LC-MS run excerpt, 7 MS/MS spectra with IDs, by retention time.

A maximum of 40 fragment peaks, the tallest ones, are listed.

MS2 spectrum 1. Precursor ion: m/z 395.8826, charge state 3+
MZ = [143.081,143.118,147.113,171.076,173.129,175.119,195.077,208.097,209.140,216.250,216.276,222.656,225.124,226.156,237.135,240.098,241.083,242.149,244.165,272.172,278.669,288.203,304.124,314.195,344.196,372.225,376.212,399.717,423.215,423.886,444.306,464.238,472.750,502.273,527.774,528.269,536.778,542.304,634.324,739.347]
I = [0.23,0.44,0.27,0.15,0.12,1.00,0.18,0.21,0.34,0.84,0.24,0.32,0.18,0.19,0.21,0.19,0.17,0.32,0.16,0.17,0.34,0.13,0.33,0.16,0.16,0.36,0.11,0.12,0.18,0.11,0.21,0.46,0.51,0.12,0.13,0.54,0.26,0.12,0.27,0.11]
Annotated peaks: 175.119 y1, 444.306 y3, 222.656 y3++, 344.196 y5++, 472.750 y7++, 536.778 y8++, 242.149 b2, 314.195 y2-NH3, 542.304 y4-NH3, 399.717 y6-H2O++, 464.238 y7-NH3++, 527.774 y8-H2O++, 528.269 y8-NH3++, 225.124 b2-NH3
Putative IDs:
- LQQEQDLRR (very strong, 98%)
Precursor error: -0.2 ppm
Taxon: Bos taurus
Order taken from the database: Q3-E4, Q5-D6, L7-R8

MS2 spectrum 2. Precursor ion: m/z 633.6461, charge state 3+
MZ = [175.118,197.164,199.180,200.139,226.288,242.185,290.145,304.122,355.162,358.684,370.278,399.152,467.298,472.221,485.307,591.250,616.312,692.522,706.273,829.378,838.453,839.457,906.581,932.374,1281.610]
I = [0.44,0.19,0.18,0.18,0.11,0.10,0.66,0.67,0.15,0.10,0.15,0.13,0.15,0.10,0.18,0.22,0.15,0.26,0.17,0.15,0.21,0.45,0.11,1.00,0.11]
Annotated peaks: 175.118 y1, 290.145 y2, 591.250 y4, 706.273 y5, 932.374 y7, 829.378 y14++, 242.185 b2, 370.278 b3, 485.307 b4, 839.457 b8, 467.298 b4-H2O, 200.139 internal AK, 355.162 internal PDAA, 399.152 internal DPDA
Putative IDs:
- KIKDPDAAKPEDWDDR (very strong, 99%)
Precursor error: -0.3 ppm
Taxon: Bos taurus
Order taken from the database: K1-I2, P5-A8, P10-E11, W13-D14

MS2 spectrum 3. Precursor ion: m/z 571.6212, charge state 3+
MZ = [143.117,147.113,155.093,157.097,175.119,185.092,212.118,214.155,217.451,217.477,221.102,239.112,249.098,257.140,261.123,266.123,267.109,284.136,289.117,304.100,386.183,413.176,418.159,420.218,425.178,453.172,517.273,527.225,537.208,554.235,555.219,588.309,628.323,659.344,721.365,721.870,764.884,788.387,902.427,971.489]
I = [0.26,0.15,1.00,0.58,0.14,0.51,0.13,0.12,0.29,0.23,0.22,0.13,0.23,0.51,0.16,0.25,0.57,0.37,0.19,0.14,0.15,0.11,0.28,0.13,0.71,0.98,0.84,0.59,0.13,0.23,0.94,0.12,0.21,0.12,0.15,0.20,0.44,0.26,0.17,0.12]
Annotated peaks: 175.119 y1, 420.218 y4, 517.273 y5, 588.309 y6, 659.344 y7, 971.489 y10, 628.323 y12++, 721.365 y13++, 764.884 y14++, 185.092 b2, 157.097 a2, 721.870 y13++ M+1
Putative IDs:
- SPSWQRPSQAAPSTGR (very strong, 99%)
Precursor error: +1.6 ppm
Taxon: Bos taurus
Order taken from the database: S1-P2, Q5-R6, P7-Q9, S13-G15

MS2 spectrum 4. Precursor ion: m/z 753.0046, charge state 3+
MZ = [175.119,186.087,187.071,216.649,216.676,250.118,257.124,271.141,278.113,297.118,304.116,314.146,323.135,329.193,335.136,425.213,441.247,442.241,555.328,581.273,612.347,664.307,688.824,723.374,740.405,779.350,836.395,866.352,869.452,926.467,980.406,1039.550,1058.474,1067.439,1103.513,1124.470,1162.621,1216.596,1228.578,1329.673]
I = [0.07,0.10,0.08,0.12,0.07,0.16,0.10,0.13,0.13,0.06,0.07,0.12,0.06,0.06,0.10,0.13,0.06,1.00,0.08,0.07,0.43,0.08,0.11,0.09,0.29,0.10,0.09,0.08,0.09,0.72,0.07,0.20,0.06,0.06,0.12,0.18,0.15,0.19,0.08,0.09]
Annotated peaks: 175.119 y1, 664.307 y4, 779.350 y5, 866.352 y6, 980.406 y7, 1067.439 y8, 1124.470 y9, 271.141 b3, 441.247 b5
Putative IDs:
- AAQVAVANYNMGSNSDYYYR (strong, 90%)
Precursor error: +0.6 ppm
Taxon: Bos taurus
Order taken from the database: A1-Q3, V4-A5, V6-M11

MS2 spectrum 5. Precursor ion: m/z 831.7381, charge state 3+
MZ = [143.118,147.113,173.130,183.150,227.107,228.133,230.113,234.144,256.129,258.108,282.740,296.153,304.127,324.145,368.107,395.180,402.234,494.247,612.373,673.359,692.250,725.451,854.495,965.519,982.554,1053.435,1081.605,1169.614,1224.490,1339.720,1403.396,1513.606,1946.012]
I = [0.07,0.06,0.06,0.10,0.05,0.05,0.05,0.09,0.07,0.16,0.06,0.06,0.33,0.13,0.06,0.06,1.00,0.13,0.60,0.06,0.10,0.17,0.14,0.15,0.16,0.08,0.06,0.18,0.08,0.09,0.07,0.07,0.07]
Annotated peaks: 147.113 y1, 234.144 y2, 402.234 y4, 612.373 y6, 725.451 y7, 854.495 y8, 982.554 y9, 1081.605 y10, 1053.435 b10, 1224.490 b12, 965.519 y9-NH3, 228.133 internal VQ, 230.113 internal QE-CO, 256.129 internal PAS, 258.108 internal QE
Putative IDs:
- NGPGFHNDVDGNSTVQEIPIPASK (strong, 90%)
Precursor error: -0.3 ppm
Taxon: Bos taurus
Order taken from the database: N1-D10, G11-N12, S13-T14, P19-I20, P21-A22

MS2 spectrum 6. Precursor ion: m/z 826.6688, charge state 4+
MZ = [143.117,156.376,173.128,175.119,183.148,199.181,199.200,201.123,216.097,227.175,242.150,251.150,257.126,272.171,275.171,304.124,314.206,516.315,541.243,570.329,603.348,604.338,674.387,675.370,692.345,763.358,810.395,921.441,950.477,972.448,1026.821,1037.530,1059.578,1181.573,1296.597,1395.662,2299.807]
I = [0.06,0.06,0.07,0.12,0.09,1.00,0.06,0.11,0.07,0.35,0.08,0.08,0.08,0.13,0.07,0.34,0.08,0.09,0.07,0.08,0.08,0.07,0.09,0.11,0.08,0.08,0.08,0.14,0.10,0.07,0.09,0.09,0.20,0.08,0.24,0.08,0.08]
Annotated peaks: 516.315 y5, 603.348 y6, 674.387 y7, 950.477 y9, 1037.530 y10, 1181.573 y12, 1296.597 y13, 1395.662 y14, 921.441 y18++, 227.175 b2, 314.206 b3, 199.181 a2, 173.128 internal IS-CO, 201.123 internal IS, 216.097 internal SQ
Putative IDs:
- LISQTGPVHAPIFTMSVEVDGSSFEASGPSKK (strong, 90%)
Precursor error: -1.0 ppm
Taxon: Bos taurus
Order taken from the database: Q4-T14, M15-E18, G21-S22, F24-E25, G28-K32

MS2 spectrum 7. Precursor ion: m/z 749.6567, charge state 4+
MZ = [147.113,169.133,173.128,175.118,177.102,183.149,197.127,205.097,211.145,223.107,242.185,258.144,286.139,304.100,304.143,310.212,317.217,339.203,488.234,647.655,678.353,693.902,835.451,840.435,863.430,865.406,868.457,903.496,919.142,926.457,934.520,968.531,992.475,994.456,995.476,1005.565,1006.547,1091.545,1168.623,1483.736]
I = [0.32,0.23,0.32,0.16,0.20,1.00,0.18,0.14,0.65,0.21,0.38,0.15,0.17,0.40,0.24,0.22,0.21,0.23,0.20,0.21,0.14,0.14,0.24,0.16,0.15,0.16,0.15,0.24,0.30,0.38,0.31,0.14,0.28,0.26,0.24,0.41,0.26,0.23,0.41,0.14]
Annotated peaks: 147.113 y1, 317.217 y3, 835.451 y7, 934.520 y8, 1005.565 y9, 1168.623 y10, 926.457 y17++, 242.185 b2, 339.203 b6-NH3++
Putative IDs:
- IKPLQNLSLHPGSSAFHYAVELFEGLK (strong, 90%)
Precursor error: +0.3 ppm
Taxon: Bos taurus
Order taken from the database: I1-K2, P3-H10, P11-H17, E21-E24, G25-L26

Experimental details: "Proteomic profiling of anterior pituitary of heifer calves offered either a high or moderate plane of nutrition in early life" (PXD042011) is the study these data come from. Origin (species): Bos taurus. The study asks how an enhanced plane of nutrition in early life affects the anterior pituitary proteome of heifer calves. Calves were fed a high or moderate plane of nutrition from 3 to 21 weeks of age. Anterior pituitary tissue was then harvested for label-free proteomics. Sample details: material: anterior pituitary; time: 21 weeks of age. Digestion: trypsin. MS/MS on Q Exactive HF, fragmentation by HCD.